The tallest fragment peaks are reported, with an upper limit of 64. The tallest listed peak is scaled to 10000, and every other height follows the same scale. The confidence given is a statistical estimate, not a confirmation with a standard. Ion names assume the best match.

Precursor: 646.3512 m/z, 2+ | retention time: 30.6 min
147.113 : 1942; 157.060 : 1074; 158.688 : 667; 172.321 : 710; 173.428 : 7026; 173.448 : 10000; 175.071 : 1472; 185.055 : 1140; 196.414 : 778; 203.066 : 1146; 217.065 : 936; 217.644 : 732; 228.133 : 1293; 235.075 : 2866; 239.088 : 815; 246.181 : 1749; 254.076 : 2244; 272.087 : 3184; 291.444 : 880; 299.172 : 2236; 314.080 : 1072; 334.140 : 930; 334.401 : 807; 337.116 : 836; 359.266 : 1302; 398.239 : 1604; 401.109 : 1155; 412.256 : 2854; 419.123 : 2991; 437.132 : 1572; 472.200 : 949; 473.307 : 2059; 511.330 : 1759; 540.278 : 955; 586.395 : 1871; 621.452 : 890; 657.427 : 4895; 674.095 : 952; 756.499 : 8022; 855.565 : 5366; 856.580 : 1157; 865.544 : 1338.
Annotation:
147.113,y1
175.071,a2
185.055,b2-H2O
203.066,b2
217.065,SM(+15.99)-H2O internal
228.133,LN internal
235.075,SM(+15.99) internal
246.181,y2
272.087,b3-H2O
299.172,ALN internal
334.140,SM(+15.99)V internal
359.266,y3
398.239,VALN internal
412.256,ALNL internal
419.123,b4-H2O
437.132,b4
472.200,b5-CH4SO
473.307,y4
586.395,y5
657.427,y6
756.499,y7
855.565,y8
Putative peptide: DSSM(+15.99)VVALNLVK (high, 99%)
Mods: oxidation on M4
Intensity explained: 59%
Cleavages seen: 9 of 11
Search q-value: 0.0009
From protein: Phosphate acyltransferase (plsX, Q18B41)
Location: 79-90
Taxon: Clostridioides difficile
Precursor neutral mass: 1290.688 Da
Residues the ladder does not order: D1-S2, S3-M4

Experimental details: The sample originates from Clostridioides difficile 630. Conditions of this sample: strain: 630; material: cell lysate; extract: RNA-bait pull-down eluate (streptavidin beads). Digested with trypsin. Measured on Orbitrap Fusion (HCD).